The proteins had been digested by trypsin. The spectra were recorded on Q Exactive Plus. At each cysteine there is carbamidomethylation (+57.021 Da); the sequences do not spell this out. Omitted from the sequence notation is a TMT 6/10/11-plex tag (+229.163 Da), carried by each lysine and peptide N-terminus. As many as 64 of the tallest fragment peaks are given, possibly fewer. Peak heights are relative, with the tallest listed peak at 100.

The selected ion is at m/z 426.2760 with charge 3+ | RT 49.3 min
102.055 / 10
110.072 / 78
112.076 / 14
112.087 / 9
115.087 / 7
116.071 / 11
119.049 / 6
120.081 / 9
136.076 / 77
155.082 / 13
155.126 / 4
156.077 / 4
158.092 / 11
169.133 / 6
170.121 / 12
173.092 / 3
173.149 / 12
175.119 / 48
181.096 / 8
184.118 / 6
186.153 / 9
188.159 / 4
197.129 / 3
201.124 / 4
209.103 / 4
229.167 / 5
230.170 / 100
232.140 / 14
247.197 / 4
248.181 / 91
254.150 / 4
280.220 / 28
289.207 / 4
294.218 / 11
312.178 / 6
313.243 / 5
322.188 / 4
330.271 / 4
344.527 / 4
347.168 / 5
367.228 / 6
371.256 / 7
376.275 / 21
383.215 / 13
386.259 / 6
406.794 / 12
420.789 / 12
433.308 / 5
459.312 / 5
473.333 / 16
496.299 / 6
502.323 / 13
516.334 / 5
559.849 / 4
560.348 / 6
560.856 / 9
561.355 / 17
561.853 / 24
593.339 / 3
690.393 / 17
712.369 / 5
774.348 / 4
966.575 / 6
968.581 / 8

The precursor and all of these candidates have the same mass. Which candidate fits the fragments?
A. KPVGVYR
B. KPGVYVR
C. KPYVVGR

B, namely KPGVYVR.

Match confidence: very strong, 99%
Matched peaks: imm R-NH3 = 112.087 | imm Y = 136.076 | y1-NH3 = 158.092 | y1 = 175.119 | tag ion = 230.170 | int(PGV) = 254.150 | b1(2+) = 294.218 | b3(2+) = 371.256 | b4(2+) = 420.789 | b5(2+) = 502.323 | y5 = 593.339 | y6 = 690.393